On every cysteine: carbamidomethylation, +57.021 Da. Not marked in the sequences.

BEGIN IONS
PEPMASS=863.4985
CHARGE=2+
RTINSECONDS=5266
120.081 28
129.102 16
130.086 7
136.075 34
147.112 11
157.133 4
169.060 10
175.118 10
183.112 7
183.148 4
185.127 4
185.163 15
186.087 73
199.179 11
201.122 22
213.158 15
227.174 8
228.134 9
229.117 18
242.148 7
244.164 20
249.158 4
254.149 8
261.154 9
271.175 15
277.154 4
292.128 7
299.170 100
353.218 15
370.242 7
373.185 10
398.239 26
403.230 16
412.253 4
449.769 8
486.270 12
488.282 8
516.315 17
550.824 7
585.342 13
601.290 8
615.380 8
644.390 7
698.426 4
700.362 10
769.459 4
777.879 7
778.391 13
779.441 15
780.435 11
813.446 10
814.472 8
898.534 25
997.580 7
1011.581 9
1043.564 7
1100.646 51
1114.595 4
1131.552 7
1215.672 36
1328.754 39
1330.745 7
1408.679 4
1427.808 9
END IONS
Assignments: y_1 +K at 147.112, y_2 +N at 261.154, y_4 +AA at 403.230, y_5 +I at 516.315, y_6 +V at 615.380, y_10 at 1100.646, y_10^2 at 550.824, y_11 +D at 1215.672, y_12 +L at 1328.754, y_13 +V at 1427.808, b_2 +AN at 186.087, b_3 +L at 299.170, b_4 +V at 398.239, y_1-H2O at 129.102, y_1-NH3 at 130.086, b_2-NH3 at 169.060, a_3 at 271.175, a_4 at 370.242, IA-CO internal at 157.133, IA internal at 185.127, LV-CO internal at 185.163, LD-CO internal at 201.122, LV internal at 213.158, NL internal at 228.134, LD internal at 229.117, QL internal at 242.148, PFQ internal at 373.185, PFQL internal at 486.270, FQLV internal at 488.282, PFQLV internal at 585.342, PFQLVI internal at 698.426, imm(F) at 120.081
First choice: ANLVLDPFQLVIAANK
P(correct): 99%
Intensity explained: 67%
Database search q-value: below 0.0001
Source protein: Uncharacterized protein (100122566, A0A7M7GB60)
Residues: 52-67
Order not fixed by the main ion series: A1-N2, P7-L10

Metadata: This one is from Nasonia vitripennis. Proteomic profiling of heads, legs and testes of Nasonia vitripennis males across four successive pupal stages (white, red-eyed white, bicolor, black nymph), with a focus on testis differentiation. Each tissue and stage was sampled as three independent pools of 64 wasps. Proteins were subjected to digestion with trypsin. Instrument for these spectra: Q Exactive HF.